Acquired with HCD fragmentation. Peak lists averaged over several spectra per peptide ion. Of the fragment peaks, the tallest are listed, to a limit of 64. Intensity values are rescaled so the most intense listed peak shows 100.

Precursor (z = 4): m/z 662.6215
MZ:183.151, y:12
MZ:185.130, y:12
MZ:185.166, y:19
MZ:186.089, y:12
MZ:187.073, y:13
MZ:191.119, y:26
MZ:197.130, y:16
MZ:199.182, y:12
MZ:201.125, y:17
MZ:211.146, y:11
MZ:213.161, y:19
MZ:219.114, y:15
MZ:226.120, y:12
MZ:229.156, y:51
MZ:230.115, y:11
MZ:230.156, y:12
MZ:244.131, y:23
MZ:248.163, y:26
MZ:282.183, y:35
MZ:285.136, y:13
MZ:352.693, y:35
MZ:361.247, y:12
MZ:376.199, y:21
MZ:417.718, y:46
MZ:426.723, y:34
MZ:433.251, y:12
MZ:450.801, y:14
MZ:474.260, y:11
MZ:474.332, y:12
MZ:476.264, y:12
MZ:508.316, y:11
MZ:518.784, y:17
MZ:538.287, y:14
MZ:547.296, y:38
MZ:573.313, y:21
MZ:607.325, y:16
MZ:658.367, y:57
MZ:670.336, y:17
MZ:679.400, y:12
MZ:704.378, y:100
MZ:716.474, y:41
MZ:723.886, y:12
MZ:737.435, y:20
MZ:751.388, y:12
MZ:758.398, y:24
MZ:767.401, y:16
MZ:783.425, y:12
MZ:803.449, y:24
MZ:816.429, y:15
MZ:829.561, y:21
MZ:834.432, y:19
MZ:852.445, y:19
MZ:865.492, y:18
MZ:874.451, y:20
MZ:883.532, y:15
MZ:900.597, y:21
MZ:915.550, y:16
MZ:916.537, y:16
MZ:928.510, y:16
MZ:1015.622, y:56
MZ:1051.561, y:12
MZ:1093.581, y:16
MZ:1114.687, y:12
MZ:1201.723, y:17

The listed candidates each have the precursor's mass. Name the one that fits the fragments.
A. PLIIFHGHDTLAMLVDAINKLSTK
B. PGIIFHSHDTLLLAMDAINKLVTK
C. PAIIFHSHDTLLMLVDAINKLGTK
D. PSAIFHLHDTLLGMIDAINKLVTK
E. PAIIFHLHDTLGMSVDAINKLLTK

Choice E (PAIIFHLHDTLGMSVDAINKLLTK). b and y ions with a match: 7 for A, 3 for B, 5 for C, 4 for D and 19 for E.

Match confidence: confident, 99%
Annotated peaks: 185.130 int(AI), 187.073 int(DA), 229.156 y4-17^2+, 248.163 y2, 282.183 b3, 285.136 int(FH), 361.247 y3, 450.801 y8^2+, 474.332 y4, 508.316 y9^2+, 573.313 b10^2+, 658.367 b12^2+, 679.400 b6, 716.474 y6, 723.886 b13^2+, 758.398 b14-18^2+, 767.401 b14^2+, 829.561 y7, 874.451 b16^2+, 900.597 y8, 928.510 y17^2+, 1015.622 y9, 1114.687 y10, 1201.723 y11